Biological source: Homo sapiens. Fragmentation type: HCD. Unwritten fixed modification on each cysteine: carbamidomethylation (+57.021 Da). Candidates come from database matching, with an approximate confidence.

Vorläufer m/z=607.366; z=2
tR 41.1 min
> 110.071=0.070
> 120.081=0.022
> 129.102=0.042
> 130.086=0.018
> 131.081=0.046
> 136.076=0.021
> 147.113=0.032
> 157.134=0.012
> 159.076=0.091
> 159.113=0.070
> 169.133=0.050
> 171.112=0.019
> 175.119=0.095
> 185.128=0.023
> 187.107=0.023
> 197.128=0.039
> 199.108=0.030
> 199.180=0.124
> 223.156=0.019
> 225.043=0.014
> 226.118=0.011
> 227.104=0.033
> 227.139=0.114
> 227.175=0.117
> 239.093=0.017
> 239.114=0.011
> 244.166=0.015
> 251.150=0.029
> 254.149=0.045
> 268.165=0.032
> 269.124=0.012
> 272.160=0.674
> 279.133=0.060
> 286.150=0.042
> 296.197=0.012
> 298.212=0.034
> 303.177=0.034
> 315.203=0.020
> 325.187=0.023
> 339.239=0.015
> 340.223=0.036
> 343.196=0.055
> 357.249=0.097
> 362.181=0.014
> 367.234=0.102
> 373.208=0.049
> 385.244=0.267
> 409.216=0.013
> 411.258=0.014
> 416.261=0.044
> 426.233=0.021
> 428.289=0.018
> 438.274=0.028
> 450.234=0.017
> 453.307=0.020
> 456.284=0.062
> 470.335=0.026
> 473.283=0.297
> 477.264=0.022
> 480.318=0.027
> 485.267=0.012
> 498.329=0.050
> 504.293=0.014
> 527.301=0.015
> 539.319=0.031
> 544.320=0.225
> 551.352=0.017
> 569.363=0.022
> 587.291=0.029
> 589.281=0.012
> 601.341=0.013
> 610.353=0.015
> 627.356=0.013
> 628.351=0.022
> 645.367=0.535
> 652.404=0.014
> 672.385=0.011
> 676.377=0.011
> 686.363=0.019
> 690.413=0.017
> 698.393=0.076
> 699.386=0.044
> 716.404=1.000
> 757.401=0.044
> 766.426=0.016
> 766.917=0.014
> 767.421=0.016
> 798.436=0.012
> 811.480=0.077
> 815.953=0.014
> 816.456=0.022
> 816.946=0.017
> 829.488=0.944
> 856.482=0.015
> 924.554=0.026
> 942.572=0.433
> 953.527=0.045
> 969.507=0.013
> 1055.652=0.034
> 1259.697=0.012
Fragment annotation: {"175.119": "y1", "303.177": "y2", "416.261": "y3", "473.283": "y4", "544.320": "y5", "645.367": "y6", "716.404": "y7", "829.488": "y8", "942.572": "y9", "1055.652": "y10", "159.076": "b2", "272.160": "b3", "385.244": "b4", "498.329": "b5", "569.363": "b6", "286.150": "y2-NH3", "627.356": "y6-H2O", "698.393": "y7-H2O", "811.480": "y8-H2O", "924.554": "y9-H2O", "254.149": "b3-H2O", "367.234": "b4-H2O", "480.318": "b5-H2O", "551.352": "b6-H2O", "652.404": "b7-H2O", "131.081": "a2", "244.166": "a3", "357.249": "a4", "470.335": "a5", "157.134": "internal-AI-CO", "171.112": "internal-GL", "185.128": "internal-AI", "199.180": "internal-II-CO", "227.175": "internal-II", "298.212": "internal-AII", "343.196": "internal-TAGL"}
Call: SAIILATAGLQR 0.99
Chemical formula: C53H96N16O16
Calculated monoisotopic mass: 1212.7190 Da
Intensity explained: 78%
Source protein: Porphobilinogen deaminase (HMBS, P08397)
Protein positions: 184-195
Neutral mass: 1212.717 Da
Residues the ladder does not order: S1-A2